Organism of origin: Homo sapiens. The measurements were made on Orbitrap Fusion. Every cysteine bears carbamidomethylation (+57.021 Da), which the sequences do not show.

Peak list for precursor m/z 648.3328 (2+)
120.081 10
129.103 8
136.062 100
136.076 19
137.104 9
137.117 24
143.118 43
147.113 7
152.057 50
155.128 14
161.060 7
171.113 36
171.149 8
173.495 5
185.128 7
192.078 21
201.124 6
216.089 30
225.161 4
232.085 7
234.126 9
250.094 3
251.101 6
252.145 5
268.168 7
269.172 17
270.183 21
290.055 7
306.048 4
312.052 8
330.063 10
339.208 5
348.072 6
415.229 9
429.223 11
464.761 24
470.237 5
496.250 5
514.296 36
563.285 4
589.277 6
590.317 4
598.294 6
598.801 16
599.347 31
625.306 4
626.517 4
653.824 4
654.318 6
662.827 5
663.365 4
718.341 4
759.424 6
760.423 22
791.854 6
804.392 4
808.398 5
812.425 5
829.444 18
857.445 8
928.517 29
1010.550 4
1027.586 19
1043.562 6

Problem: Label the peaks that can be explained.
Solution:
143.118: a2
171.113: b2
514.296: y9-H3PO4^2
599.347: precursor-H3PO4^2
928.517: y8-H3PO4
137.117: y1-H2O
464.761: y8-H3PO4^2
760.423: y6
270.183: b3
1027.586: y9-H3PO4
829.444: y7-H3PO4
269.172: y2
155.128: y1
415.229: y7-H3PO4^2
1043.562: b10-H3PO4
252.145: y2-NH3
563.285: y9^2
663.365: y5

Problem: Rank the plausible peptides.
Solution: AVVVS[Phospho]PK[Label:13C(6)15N(2)]EENK[Label:13C(6)15N(2)]
Chance of being right: 99%
Lower-ranked matches: none in contention